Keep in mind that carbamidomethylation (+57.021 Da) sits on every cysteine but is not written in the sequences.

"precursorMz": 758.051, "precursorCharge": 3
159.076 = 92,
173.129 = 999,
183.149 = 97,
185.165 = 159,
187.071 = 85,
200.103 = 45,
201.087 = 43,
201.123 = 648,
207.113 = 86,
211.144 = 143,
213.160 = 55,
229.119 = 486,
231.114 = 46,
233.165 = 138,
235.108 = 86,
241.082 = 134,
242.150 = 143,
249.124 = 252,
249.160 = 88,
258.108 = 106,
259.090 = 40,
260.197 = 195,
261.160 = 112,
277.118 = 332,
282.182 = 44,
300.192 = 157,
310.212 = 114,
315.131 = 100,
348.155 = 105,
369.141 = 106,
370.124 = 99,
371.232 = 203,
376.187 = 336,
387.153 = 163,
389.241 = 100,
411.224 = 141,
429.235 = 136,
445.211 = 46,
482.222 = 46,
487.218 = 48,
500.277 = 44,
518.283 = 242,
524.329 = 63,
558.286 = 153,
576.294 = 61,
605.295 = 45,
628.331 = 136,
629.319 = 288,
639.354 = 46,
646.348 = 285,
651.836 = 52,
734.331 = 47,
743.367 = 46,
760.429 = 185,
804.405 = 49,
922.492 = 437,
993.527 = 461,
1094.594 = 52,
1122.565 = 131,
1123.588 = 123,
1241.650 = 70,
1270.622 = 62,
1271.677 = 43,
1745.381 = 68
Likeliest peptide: SIVEFIDAQFEAYLQEELK (very high, 99%)
Mods: none
Molecular formula: C105H158N22O34
Monoisotopic mass: 2271.1311 Da
Intensity explained: 83%
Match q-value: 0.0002
Stretches of unproven order: S1-I2, F5-D7, A8-F10, Y13-L14, L18-K19
Ion assignments:
- y2, 260.20
- y3, 389.24
- y4, 518.28
- y5, 646.35
- y7, 922.49
- y8, 993.53
- y9, 1122.57
- b2, 201.12
- b3, 300.19
- b4, 429.24
- b7, 804.41
- y3-18, 371.23
- y4-18, 500.28
- y5-18, 628.33
- y5-17, 629.32
- b3-18, 282.18
- b4-18, 411.22
- b5-18, 558.29
- a2, 173.13
- internal-DA-28, 159.08
- internal-IV-28, 185.17
- internal-DA, 187.07
- internal-AQ, 200.10
- internal-EA, 201.09
- internal-AY-28, 207.11
- internal-IV, 213.16
- internal-VE, 229.12
- internal-FI-28, 233.17
- internal-AY, 235.11
- internal-EE-18, 241.08
- internal-LQ, 242.15
- internal-EF-28, 249.12
- internal-QE, 258.11
- internal-EE, 259.09
- internal-FI, 261.16
- internal-EF, 277.12
- internal-DAQ, 315.13
- internal-FEA, 348.16
- internal-QEE-18, 369.14
- internal-VEF, 376.19
- internal-QEE, 387.15

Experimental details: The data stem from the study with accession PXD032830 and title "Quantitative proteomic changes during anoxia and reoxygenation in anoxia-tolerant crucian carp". Sample details: organism: Carassius carassius. Enzyme used for proteolysis: trypsin. The mass spectrometer used for acquisition was Q Exactive.